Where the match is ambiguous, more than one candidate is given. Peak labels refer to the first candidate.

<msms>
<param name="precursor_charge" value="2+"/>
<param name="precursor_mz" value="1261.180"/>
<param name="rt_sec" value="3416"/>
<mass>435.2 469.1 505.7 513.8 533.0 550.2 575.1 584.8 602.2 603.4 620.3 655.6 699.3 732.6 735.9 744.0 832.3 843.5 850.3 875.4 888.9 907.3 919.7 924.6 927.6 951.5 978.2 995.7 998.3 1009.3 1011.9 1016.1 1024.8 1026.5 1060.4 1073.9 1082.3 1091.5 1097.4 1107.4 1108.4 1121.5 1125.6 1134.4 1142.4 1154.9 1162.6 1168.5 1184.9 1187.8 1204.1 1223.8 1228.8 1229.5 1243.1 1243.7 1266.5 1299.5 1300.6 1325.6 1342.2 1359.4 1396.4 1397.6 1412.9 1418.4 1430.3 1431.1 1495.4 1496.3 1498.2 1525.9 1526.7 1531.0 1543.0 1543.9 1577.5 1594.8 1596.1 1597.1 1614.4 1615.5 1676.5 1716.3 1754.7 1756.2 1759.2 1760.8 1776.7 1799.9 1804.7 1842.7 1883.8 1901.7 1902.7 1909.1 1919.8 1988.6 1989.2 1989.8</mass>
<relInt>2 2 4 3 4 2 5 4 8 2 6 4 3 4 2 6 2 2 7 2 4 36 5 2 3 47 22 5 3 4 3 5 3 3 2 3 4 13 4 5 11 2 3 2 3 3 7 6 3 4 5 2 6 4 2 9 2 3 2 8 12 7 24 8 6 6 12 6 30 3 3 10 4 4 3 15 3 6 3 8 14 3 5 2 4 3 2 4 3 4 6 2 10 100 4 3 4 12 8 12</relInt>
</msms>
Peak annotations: 850.3 = y7+; 907.3 = y8+ +G; 978.2 = y9+ +A; 1091.5 = y10+ +L; 1325.6 = y12+ +YA; 1396.4 = y13+ +A; 1495.4 = y14+ +V; 1804.7 = y17+ +PLV; 1901.7 = y18+ +P; 951.5 = y18++; 1988.6 = y19+ +S; 533.0 = b5+; 1026.5 = b10+; 1359.4 = b13+ +VAY; 1430.3 = b14+ +A; 1543.9 = b15+ +L; 1614.4 = b16+ +A; 1919.8 = b19+ +GTM[+15.9949]; 832.3 = y7-H2O+; 1577.5 = y15-NH3+; 1883.8 = y18-H2O+; 1009.3 = b10-NH3+; 1107.4 = b11-H2O+; 1108.4 = b11-NH3+; 1525.9 = b15-H2O+; 1754.7 = b18-H2O+; 998.3 = a10+; 1097.4 = a11+; 1397.6 = y13+ isotope; 1496.3 = y14+ isotope; 1615.5 = b16+ isotope
Candidate: ANYLASPPLVVAYALAGTM[+15.9949]NIDLK
Probability: 0.99
Calculated mass: 2520.3298 Da
Share of listed intensity explained: 61%
Source protein: Aconitate hydratase (C8U37_101223, A0A2T5IRD3)
Protein positions: 554-577
Observed mass: 2520.345 Da
Order not shown by the fragments: A1-A5, P8-V10, T18-M19, N20-K24

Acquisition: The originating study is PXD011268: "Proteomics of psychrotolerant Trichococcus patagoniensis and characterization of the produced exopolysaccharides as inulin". Organism: Trichococcus patagoniensis. Sample details: strain: DSM 18806T; material: cells; treatment: growth at 30 °C; extract: French press lysate, in-gel tryptic digest; fraction: gel slice a. Proteins were digested with trypsin. Tandem mass spectra were obtained on LTQ Orbitrap by means of CID fragmentation. Fragment tolerance: 0.5 m/z.